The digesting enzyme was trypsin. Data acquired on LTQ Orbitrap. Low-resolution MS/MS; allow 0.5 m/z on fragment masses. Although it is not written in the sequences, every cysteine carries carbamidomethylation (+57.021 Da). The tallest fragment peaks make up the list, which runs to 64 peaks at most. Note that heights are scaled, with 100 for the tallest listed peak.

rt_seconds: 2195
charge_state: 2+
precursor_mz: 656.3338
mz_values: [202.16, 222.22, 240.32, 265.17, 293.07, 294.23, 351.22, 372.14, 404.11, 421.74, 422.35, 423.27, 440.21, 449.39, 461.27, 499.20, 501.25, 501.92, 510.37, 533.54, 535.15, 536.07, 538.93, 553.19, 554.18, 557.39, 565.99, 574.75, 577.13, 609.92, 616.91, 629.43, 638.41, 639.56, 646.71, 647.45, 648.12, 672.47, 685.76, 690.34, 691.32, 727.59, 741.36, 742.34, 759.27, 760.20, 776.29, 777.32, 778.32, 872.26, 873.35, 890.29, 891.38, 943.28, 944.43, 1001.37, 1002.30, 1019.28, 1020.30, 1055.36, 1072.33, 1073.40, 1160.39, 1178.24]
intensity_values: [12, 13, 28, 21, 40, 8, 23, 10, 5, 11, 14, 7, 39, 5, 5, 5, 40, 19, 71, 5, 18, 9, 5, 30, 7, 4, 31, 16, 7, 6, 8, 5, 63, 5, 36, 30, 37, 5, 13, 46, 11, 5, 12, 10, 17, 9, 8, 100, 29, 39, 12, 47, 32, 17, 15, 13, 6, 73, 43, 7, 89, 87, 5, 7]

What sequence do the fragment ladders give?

Precursor m/z 656.3338 at 2+ works out to 1310.653 Da neutral mass.

In the y series, reading runs from the C-terminus and begins at water plus a proton (19.018):
y ion 240.32: +221.30 = an unresolved gap
y ion 440.21: +199.89 = maybe A + E, or L/I + S, or T + V; order not shown
y ion 553.19: +112.98 = L/I
y ion 690.34: +137.15 = H
y ion 777.32: +86.98 = S
y ion 890.29: +112.97 = L/I
y ion 1019.28: +128.99 = E
How far from the last y ion to MH+? 292.38 = maybe E + Y; order not shown

b fragments, read from the N-terminus, starting with one proton (1.007):
b2 293.07: +292.06 = maybe E + Y; order not shown
b4 535.15: +242.08 = maybe E + L/I, or K/Q + N; order not shown
b6 759.27: +224.12 = maybe H + S; order not shown
b7 872.26: +112.99 = L/I
b8 943.28: +71.02 = A
b9 1072.33: +129.05 = E
Whole peptide (MH+, less water) minus the last b ion: 221.32 = an unresolved gap

Result: <gap 292.06>ELSHLAE<gap 221.30>, incomplete where a mass is shown. L = Leu or Ile.

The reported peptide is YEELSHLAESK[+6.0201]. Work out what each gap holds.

292.06: YE, 292.106 by calculation
221.30: SK[+6.0201], 221.147 by calculation
Total: 1310.645 Da calculated, 1310.653 Da from the precursor.

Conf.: firm
Identified fragments: 240.32 (y2) | 440.21 (y4) | 553.19 (y5) | 690.34 (y6) | 777.32 (y7) | 890.29 (y8) | 1019.28 (y9) | 510.37 (y9++) | 574.75 (y10++) | 293.07 (b2) | 535.15 (b4) | 759.27 (b6) | 872.26 (b7) | 943.28 (b8) | 1072.33 (b9) | 351.22 (y3-H2O) | 672.47 (y6-H2O) | 1001.37 (y9-H2O) | 404.11 (b3-H2O) | 741.36 (b6-H2O) | 1055.36 (b9-NH3) | 265.17 (a2) | 647.45 (prec-H2O++) | 648.12 (prec-NH3++) | 536.07 (b4 isotope) | 554.18 (y5 isotope) | 691.32 (y6 isotope) | 760.20 (b6 isotope) | 778.32 (y7 isotope) | 873.35 (b7 isotope) | 891.38 (y8 isotope) | 1002.30 (y9-H2O isotope) | 1020.30 (y9 isotope)